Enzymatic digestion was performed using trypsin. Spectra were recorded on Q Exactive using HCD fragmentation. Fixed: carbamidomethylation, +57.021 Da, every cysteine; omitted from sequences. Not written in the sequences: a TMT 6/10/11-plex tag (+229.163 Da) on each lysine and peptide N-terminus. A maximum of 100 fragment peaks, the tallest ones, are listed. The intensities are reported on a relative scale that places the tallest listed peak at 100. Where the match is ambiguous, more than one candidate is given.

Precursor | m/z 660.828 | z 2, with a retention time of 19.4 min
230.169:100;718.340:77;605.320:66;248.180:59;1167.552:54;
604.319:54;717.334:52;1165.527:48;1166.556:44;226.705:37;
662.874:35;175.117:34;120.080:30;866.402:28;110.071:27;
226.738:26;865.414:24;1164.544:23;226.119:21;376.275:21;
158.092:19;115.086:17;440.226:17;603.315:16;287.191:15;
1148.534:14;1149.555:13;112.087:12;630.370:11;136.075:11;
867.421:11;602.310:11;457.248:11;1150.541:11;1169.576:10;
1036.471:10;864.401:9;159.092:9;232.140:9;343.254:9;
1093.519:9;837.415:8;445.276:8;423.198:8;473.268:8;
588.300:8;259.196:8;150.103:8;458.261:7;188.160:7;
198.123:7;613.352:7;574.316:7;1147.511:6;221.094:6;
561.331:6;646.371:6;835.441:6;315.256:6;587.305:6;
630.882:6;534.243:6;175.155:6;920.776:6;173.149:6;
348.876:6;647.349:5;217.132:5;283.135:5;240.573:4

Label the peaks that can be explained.
230.169 -> intact tag, 604.319 -> y5, 717.334 -> b4, 175.117 -> y1, 120.080 -> imm(F), 158.092 -> y1-NH3, 440.226 -> y4-NH3, 287.191 -> b1, 112.087 -> imm(R-NH3), 602.310 -> b3, 457.248 -> y4, 864.401 -> b5, 159.092 -> imm(W), 232.140 -> y2, 445.276 -> a2, 473.268 -> b2, 259.196 -> a1, 574.316 -> a3, 283.135 -> int. PQG

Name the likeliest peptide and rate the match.
GWEDFPQGR [very high, 99%]

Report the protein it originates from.
Methylenetetrahydrofolate reductase (NADH) 2 (MTHFR2, O80585), residues 345 to 353 (not unique: other genes encoding it, 3).